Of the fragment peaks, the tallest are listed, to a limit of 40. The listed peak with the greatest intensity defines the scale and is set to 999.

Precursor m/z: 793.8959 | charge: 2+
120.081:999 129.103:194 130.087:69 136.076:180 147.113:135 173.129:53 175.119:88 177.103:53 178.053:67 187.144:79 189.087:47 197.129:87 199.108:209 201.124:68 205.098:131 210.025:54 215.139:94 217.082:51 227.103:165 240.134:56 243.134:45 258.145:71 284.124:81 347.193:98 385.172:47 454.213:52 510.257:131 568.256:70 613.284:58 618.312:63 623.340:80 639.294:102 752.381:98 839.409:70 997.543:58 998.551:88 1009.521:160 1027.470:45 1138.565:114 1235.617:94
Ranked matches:
1. FGFPEGTVELYAEK - high
Formula: C75H107N15O23
Calculated monoisotopic mass: 1585.7664 Da
Error: +6.8 ppm
Fragment matches: 120.081 is immonium F, 199.108 is int. PE-CO, 129.103 is y1-H2O, 136.076 is immonium Y, 227.103 is int. PE, 1009.521 is y9, 147.113 is y1, 510.257 is y4, 205.098 is b2, 1138.565 is y10, 347.193 is y3, 752.381 is y6, 1235.617 is y11, 215.139 is int. EL-CO, 284.124 is int. PEG, 623.340 is y5, 258.145 is y2-H2O, 130.087 is y1-NH3, 201.124 is int. TV, 618.312 is y11 2+, 613.284 is int. PEGTVE, 177.103 is a2, 173.129 is int. TV-CO, 385.172 is int. PEGT, 243.134 is int. EL

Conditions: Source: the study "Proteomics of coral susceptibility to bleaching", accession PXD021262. Conditions of this sample: organism: Montipora capitata; material: coral tissue and skeletal matrix. Peptides were generated by digestion with trypsin. The instrument in this experiment was Q Exactive; ions were fragmented by HCD.